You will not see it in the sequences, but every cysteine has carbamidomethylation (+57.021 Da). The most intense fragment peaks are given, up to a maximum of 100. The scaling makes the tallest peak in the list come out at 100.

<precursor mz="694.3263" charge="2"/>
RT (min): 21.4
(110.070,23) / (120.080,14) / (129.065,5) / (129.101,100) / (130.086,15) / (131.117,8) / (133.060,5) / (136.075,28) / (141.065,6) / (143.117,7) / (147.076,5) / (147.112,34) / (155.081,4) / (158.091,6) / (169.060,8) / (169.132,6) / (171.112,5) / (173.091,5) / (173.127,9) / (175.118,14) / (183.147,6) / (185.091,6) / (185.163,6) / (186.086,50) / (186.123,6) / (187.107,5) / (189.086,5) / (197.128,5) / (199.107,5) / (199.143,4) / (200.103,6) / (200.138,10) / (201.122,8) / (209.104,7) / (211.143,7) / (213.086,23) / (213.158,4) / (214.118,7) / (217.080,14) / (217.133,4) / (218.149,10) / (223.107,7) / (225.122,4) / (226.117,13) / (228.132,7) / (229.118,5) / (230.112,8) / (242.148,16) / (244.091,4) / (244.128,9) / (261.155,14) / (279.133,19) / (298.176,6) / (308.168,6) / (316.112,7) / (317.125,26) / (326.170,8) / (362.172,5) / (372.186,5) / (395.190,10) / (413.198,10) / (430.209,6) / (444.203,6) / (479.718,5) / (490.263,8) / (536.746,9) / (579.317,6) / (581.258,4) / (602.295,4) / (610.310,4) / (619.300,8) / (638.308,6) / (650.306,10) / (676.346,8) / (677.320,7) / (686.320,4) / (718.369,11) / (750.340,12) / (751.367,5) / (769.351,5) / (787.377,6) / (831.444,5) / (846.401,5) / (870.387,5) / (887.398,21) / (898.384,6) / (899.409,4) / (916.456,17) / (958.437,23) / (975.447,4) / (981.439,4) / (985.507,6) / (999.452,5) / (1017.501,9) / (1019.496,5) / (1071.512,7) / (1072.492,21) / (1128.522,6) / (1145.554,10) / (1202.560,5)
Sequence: ANMLAHMETQNK 99%
Mods: none; Formula: C56H94N18O19S2; Precursor mass error: -0.3 ppm; Explained intensity: 42%; Cleavages seen: 9 of 11; Neutral mass: 1386.638 Da
Marked peaks: 147.11 y1, 261.16 y2, 490.26 y4, 619.30 y5, 750.34 y6, 887.40 y7, 444.20 y7(2+), 958.44 y8, 479.72 y8(2+), 1071.51 y9, 1202.56 y10, 186.09 b2, 317.13 b3, 430.21 b4, 638.31 b6, 769.35 b7, 898.38 b8, 129.10 y1-H2O, 130.09 y1-NH3, 244.13 y2-NH3, 372.19 y3-NH3, 169.06 b2-NH3, 158.09 a2, 610.31 a6, 870.39 a8, 110.07 imm(H)

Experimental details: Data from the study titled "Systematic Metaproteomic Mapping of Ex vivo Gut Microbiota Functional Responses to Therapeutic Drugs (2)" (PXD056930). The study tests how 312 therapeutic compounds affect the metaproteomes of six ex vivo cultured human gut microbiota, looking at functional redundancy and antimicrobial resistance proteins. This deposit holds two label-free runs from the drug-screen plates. Experimental condition: organism: human gut metagenome; material: feces (ex vivo cultured gut microbiota). Enzyme: trypsin. Acquisition details: instrument Orbitrap Exploris 480, fragmentation HCD.